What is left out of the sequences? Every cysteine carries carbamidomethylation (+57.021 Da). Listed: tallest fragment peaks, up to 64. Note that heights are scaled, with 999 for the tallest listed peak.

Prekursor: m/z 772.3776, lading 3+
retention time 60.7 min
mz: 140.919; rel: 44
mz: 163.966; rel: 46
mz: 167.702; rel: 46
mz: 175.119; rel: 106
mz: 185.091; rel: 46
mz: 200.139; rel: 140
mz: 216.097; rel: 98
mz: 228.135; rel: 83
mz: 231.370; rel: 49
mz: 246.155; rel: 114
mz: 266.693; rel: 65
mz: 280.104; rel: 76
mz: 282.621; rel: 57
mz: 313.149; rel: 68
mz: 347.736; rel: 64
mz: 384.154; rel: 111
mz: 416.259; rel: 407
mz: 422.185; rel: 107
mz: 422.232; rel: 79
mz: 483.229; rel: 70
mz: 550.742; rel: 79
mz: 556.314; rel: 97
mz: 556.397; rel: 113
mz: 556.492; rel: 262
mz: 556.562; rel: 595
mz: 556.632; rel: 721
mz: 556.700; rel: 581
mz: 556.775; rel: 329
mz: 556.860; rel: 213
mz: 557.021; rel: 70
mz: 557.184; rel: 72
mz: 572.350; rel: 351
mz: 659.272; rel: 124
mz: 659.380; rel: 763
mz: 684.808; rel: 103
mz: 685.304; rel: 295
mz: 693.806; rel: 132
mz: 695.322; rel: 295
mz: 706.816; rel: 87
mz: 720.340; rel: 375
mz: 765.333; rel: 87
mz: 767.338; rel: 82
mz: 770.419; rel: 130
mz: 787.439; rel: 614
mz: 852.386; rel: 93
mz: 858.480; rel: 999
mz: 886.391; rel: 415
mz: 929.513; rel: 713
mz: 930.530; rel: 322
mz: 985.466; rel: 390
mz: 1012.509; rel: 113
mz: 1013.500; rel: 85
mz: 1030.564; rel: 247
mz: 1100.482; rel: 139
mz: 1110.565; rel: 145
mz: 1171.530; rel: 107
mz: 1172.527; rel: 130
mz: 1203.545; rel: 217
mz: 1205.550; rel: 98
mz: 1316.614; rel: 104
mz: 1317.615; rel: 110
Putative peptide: SWM(ox)HTAGVVDANTAAQSGVGLAR
How sure: very strong, 99%
Precursor mass error: -0.6 ppm
Cleavages seen: 13 of 22
Protein match: Transcription factor COE3 (EBF3, Q9H4W6)
Location: 29-51
Precursor neutral mass: 2314.111 Da
Fragment ions:
y1	175.119
internal-NT	216.097
internal-AGV	228.135
y2	246.155
y4	416.259
b10^2	550.742
y6	572.350
y7	659.380
b13-H2O^2	684.808
b13-NH3^2	685.304
b13^2	693.806
y8-NH3	770.419
y8	787.439
y9	858.480
b8	886.391
y10	929.513
b9	985.466
y21-H2O^2	1012.509
y11	1030.564
b10	1100.482
b11	1171.530
b11 M+1	1172.527

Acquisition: Sample: Homo sapiens. Sample conditions: strain: NB4; material: cells; medium: RPMI-1640; method: label-free nanoLC-MS/MS, Q Exactive, Top10 HCD. The enzyme used for digestion was trypsin. Peptides were fragmented with HCD.